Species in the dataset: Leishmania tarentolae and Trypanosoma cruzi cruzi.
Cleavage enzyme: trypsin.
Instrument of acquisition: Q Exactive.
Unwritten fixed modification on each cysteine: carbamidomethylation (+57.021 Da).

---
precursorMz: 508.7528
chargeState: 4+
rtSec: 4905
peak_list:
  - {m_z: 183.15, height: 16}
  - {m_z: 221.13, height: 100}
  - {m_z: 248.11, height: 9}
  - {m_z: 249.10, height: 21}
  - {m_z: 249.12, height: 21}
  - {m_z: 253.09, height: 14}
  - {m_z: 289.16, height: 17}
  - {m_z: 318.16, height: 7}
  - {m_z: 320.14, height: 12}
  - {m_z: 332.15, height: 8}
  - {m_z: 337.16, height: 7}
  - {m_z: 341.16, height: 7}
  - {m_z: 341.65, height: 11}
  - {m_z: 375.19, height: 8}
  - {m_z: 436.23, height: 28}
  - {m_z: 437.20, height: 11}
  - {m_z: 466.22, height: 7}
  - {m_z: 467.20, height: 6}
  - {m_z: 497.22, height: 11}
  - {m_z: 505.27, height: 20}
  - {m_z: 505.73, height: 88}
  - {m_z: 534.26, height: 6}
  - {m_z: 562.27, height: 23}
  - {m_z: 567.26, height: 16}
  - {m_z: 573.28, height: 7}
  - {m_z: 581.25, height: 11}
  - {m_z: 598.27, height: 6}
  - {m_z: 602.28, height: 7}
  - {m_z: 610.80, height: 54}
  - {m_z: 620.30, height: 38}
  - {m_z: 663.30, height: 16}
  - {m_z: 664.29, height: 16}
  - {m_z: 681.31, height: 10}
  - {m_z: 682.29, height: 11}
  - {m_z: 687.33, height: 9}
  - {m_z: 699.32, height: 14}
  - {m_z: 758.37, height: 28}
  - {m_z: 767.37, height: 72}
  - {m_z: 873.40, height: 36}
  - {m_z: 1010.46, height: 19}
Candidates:
* QHAFNTLPLHDANHFGGR - 99%
Mods: none; Elemental formula: C90H130N30O25; Calculated monoisotopic mass: 2030.9823 Da; Error: -0.1 ppm; Intensity explained: 60%; Bonds covered: 12 of 17; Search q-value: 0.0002
Peak assignments: 248.11 [b2-18] | 249.10 [b2-17] | 253.09 [internal HD] | 289.16 [y3] | 320.14 [b3-17] | 337.16 [b3] | 341.16 [b6-18(2+)] | 341.65 [b6-17(2+)] | 375.19 [y10(3+)] | 436.23 [y4] | 437.20 [y8(2+)] | 466.22 [b4-18] | 467.20 [b4-17] | 497.22 [y9-17(2+)] | 505.73 [y9(2+)] | 534.26 [internal PLHDA] | 562.27 [y10(2+)] | 573.28 [y5] | 581.25 [b5-17] | 598.27 [b5] | 602.28 [y11-17(2+)] | 610.80 [y11(2+)] | 681.31 [b6-18] | 682.29 [b6-17] | 687.33 [y6] | 699.32 [b6] | 758.37 [y7] | 873.40 [y8] | 1010.46 [y9]